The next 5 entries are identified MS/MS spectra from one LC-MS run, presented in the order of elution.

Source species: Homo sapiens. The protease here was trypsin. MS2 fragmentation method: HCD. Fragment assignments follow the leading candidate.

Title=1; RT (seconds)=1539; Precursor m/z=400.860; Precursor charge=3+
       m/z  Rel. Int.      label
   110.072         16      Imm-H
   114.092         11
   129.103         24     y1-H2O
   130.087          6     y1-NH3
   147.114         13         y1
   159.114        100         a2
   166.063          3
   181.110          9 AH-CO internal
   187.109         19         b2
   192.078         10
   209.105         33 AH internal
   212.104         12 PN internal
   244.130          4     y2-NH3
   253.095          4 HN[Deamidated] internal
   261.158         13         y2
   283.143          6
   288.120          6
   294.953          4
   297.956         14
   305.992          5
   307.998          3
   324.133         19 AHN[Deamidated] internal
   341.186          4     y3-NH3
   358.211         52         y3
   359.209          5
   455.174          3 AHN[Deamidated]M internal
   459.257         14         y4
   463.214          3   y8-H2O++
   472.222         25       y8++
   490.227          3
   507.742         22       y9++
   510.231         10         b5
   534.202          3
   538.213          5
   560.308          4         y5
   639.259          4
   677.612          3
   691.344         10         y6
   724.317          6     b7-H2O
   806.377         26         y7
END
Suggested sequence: SVAHN[Deamidated]MTTPNK - very likely, 90%
Explained intensity: 84%
Protein's organism: Homo sapiens

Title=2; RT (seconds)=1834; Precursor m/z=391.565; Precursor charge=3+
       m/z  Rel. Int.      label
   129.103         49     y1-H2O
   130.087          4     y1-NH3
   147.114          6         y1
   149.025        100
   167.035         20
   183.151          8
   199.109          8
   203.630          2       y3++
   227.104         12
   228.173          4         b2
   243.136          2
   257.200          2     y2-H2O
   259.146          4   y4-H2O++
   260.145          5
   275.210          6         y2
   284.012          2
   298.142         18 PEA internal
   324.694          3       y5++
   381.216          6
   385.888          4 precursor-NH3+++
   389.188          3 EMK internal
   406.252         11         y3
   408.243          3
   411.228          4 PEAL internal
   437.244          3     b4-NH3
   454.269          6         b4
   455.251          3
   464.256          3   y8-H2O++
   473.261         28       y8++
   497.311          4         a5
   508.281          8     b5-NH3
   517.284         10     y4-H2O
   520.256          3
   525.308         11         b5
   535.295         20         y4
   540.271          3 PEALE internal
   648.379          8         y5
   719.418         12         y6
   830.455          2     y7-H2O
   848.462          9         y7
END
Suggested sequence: KVPEALEMKK - near certain, 99%
Explained intensity: 59%
Protein's organism: Homo sapiens

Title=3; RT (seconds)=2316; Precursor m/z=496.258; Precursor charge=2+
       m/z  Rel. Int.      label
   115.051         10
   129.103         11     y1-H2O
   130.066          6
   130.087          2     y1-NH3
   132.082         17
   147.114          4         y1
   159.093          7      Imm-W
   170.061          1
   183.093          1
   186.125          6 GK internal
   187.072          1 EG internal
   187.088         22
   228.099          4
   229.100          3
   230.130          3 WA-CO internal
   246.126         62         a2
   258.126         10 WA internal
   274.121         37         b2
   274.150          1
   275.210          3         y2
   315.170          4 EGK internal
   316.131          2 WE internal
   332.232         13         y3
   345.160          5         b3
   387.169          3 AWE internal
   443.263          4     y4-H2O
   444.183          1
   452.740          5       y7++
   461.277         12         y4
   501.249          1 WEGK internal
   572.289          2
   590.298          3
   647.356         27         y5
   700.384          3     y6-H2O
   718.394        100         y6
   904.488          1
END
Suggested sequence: SWAWEGKK - near certain, 99%
Explained intensity: 82%
Protein's organism: Homo sapiens

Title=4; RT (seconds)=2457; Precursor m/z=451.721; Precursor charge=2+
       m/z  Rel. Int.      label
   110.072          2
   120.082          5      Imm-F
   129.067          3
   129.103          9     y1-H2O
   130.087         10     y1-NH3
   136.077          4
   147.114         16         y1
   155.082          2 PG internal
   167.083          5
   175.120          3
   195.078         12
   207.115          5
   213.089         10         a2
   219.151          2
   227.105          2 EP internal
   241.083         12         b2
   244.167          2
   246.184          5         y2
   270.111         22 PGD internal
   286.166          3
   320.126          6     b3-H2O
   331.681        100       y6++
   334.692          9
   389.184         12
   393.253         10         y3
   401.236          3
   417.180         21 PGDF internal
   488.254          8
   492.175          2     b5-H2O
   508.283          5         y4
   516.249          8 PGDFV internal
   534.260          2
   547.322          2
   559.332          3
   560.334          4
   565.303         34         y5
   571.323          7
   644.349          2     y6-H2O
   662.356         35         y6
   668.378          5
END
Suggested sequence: [Gln->pyro-Glu]-QEPGDFVK - near certain, 99%
Explained intensity: 77%
Protein's organism: Homo sapiens

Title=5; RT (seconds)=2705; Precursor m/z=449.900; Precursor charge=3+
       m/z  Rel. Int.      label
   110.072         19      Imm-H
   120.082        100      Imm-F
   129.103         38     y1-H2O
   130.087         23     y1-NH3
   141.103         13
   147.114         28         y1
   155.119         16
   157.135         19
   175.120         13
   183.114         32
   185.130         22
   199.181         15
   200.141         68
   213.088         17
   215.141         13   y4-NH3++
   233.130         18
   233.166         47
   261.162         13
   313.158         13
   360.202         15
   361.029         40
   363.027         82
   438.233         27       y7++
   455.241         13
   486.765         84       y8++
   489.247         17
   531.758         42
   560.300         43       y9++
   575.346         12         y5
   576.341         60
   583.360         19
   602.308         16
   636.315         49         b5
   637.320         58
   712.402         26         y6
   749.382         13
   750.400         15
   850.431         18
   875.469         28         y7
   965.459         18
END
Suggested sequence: N[Deamidated]IFPYHEVTVK - very likely, 85% or NIFPYHEVTVK at M+1 - long shot, 5%
Explained intensity: 40%
Protein's organism: Homo sapiens